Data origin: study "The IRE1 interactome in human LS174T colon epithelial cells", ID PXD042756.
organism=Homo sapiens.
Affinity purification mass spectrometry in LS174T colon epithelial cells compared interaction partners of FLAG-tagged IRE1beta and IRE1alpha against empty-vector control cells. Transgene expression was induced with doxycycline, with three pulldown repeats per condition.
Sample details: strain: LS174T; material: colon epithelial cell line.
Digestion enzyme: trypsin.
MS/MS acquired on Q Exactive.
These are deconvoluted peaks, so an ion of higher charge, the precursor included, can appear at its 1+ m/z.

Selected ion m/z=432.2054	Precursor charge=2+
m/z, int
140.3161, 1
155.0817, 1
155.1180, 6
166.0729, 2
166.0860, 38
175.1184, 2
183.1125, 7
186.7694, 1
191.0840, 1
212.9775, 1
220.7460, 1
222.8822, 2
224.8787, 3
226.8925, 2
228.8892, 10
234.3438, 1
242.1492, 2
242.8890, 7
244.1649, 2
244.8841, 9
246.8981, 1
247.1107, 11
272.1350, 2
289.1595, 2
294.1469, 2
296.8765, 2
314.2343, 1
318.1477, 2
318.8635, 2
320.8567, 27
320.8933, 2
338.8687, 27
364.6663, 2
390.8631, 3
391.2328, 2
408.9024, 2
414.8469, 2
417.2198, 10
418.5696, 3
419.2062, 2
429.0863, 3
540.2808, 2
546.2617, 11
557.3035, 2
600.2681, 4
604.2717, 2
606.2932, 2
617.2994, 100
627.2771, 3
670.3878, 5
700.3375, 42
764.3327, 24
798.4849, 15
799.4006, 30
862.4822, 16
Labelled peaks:
- y1, 175.1184
- b2-CH4SO, 183.1125
- b2, 247.1107
- y2-NH3, 272.1350
- y2, 289.1595
- b3, 318.1477
- y3, 417.2198
- y4, 546.2617
- y5-NH3, 600.2681
- y5, 617.2994
- y6-CH4SO, 700.3375
- y6, 764.3327
Suggested sequence: VM[+15.9949]AEQNR (99%)
Theoretical neutral mass: 862.3967 Da
Error: -0.5 ppm
Bonds covered: 6 of 6
Source protein: Keratin, type I cytoskeletal 19 (KRT19, P08727)
Protein's organism: Homo sapiens